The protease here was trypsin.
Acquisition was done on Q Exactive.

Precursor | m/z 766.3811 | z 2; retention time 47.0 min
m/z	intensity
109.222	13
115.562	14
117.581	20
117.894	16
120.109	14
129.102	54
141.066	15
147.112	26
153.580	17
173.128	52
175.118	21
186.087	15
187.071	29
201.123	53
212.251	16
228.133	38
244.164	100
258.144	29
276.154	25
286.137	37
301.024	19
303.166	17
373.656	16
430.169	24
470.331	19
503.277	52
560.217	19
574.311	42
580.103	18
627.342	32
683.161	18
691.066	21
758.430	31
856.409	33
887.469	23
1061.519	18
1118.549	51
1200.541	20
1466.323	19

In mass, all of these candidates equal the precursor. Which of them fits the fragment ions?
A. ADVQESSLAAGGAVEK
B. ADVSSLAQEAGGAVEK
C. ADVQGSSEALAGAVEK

(C)

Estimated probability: 99%
Labelled peaks:
* 129.102 = y1-H2O
* 147.112 = y1
* 187.071 = b2
* 228.133 = int GAV
* 258.144 = a3
* 276.154 = y2
* 286.137 = b3
* 503.277 = y5
* 574.311 = y6
* 758.430 = y8
* 887.469 = y9
* 1061.519 = y11
* 1118.549 = y12